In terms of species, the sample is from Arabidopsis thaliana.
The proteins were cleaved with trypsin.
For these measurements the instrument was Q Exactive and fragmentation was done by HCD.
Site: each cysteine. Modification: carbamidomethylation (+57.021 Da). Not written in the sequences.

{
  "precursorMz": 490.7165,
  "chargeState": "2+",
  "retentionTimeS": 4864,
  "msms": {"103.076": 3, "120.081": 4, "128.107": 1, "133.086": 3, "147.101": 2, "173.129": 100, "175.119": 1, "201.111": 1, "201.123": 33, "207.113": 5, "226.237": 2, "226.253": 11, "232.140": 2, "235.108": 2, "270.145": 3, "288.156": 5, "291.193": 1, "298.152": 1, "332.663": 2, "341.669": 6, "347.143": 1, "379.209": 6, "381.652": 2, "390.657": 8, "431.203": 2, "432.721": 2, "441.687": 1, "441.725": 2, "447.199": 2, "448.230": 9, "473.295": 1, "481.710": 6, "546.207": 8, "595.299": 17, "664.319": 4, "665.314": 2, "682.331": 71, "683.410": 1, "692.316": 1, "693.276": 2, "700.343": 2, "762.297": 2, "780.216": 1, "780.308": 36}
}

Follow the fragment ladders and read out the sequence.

From precursor m/z 490.7165 and charge 2+, the neutral mass comes to 979.418 Da.

The y-ion series, read from the C-terminus, with a start of 19.018 (water plus a proton):
y1 175.119: +156.101 = R
y2 232.140: +57.021 = G
y3 379.209: +147.069 = F
y4 546.207: +166.998 = S(+79.97)
y5 693.276: +147.069 = F
y6 780.308: +87.032 = S
Gap from the last y ion to MH+: 200.12 = maybe L/I + S, or T + V; order not shown

b ladder from the N-terminus, baseline proton = 1.007:
b2 201.123: +200.116 = maybe L/I + S, or T + V; order not shown
b3 288.156: +87.033 = S

Putting the steps together: [gap 200.116]SFS[Phospho]FGR. This is not a full sequence.

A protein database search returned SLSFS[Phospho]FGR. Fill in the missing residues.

The gap of 200.116 is SL, calculated 200.116.
Total: 979.416 Da calculated, 979.418 Da from the precursor.

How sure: very high
Assignments:
120.081,imm(F)
173.129,a2
175.119,y1
201.123,b2
207.113,internal-SF-CO
232.140,y2
235.108,internal-SF
270.145,b3-H2O
288.156,b3
298.152,y5-H3PO4^2
341.669,y6-H3PO4^2
347.143,y5^2
379.209,y3
381.652,y6-H2O^2
390.657,y6^2
441.725,p-H3PO4^2
447.199,y7^2
448.230,y4-H3PO4
481.710,p-H2O^2
546.207,y4
595.299,y5-H3PO4
682.331,y6-H3PO4
693.276,y5
762.297,y6-H2O
780.308,y6